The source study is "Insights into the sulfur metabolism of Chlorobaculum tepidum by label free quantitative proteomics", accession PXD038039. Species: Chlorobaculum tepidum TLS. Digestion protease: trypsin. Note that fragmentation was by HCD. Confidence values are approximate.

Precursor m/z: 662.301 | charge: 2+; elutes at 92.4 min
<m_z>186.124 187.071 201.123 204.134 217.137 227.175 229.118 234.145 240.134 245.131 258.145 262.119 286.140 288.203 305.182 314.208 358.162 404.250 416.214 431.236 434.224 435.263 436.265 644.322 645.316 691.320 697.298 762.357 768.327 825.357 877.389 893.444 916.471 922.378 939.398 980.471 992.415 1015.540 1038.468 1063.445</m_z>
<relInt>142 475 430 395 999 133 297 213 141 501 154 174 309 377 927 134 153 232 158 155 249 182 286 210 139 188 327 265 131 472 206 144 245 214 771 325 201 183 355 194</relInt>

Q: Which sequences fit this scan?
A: EGVVNGAMEFDR
P(correct): 0.99

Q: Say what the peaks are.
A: {"b2": 187.07, "a3": 258.15, "b3": 286.14, "y5": 697.30, "y6": 768.33, "y7": 825.36, "y8-NH3": 922.38, "y8": 939.40, "y9": 1038.47}

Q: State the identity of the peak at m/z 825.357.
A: The ion y7 gives the peak at m/z 825.357; it corresponds to the last 7 residues (GAMEFDR), charge 1+.

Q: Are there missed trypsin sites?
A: Missed sites: 0.

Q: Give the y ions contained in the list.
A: y5, y6, y7, y8 and y9.

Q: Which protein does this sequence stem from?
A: Endonuclease MutS2 (mutS2, Q8KFJ2), residues 469 to 480.